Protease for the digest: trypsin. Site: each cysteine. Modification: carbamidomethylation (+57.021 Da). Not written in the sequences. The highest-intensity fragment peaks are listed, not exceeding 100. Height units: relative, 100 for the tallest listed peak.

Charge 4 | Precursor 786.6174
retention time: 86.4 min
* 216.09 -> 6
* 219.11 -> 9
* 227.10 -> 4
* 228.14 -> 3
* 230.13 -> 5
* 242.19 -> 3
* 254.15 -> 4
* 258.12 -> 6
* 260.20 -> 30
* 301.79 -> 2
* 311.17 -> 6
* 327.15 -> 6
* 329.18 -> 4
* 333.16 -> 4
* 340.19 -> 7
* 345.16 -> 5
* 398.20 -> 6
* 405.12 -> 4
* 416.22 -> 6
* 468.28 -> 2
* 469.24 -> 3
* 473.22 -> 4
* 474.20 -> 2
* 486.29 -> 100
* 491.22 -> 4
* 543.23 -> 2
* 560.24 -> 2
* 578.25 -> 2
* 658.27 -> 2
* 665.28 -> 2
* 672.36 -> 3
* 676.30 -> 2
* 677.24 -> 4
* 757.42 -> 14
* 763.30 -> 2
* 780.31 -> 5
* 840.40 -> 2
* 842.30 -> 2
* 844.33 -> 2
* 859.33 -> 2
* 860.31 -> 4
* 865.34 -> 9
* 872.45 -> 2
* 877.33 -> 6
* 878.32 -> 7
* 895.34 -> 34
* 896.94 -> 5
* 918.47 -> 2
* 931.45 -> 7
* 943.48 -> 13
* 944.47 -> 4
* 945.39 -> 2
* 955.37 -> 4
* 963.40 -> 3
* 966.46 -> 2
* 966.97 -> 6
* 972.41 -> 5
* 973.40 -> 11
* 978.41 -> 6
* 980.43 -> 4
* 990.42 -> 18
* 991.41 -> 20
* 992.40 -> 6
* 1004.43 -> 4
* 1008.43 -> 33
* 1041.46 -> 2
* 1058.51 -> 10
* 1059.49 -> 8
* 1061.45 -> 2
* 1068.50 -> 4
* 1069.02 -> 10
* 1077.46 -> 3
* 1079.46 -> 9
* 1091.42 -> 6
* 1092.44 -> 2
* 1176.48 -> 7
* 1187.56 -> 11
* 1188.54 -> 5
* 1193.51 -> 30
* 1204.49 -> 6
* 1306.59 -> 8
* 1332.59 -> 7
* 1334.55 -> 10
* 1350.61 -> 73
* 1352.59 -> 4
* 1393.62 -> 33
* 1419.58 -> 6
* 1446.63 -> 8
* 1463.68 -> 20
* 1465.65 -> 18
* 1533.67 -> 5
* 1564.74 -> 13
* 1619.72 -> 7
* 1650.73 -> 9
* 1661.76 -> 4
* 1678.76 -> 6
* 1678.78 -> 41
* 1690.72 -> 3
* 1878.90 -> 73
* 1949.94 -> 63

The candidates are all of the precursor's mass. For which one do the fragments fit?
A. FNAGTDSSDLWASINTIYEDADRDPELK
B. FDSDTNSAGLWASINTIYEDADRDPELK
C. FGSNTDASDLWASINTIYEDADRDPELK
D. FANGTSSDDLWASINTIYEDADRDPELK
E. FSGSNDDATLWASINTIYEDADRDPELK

D fits best. Count the b and y ions that match: 21 for A, 18 for B, 19 for C, 24 for D and 18 for E.

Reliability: 0.99
Ions assigned:
mz,ion
219.11,b2
227.10,internal PE
228.14,internal IN
230.13,internal WA-CO
242.19,y2-H2O
258.12,internal WA
260.20,y2
311.17,internal INT-H2O
327.15,internal WAS-H2O
329.18,internal INT
333.16,b3
340.19,internal PEL
345.16,internal WAS
405.12,internal SSDD
468.28,y4-H2O
473.22,b5-H2O
474.20,b5-NH3
486.29,y4
491.22,b5
560.24,b6-H2O
578.25,b6
665.28,b7
757.42,y6
763.30,b8-NH3
780.31,b8
872.45,y7
877.33,b9-H2O
878.32,b9-NH3
895.34,b9
931.45,y16-NH3^2+
943.48,y8
966.46,y17-H2O^2+
966.97,y17-NH3^2+
980.43,a10
990.42,b10-H2O
991.41,b10-NH3
1008.43,b10
1058.51,y9
1059.49,y18-H2O^2+
1068.50,y18^2+
1176.48,b11-H2O
1187.56,y10
1332.59,y11-H2O
1334.55,b13-H2O
1350.61,y11
1352.59,b13
1463.68,y12
1465.65,b14
1564.74,y13
1661.76,y14-NH3
1678.78,y14
1878.90,y16
1949.94,y17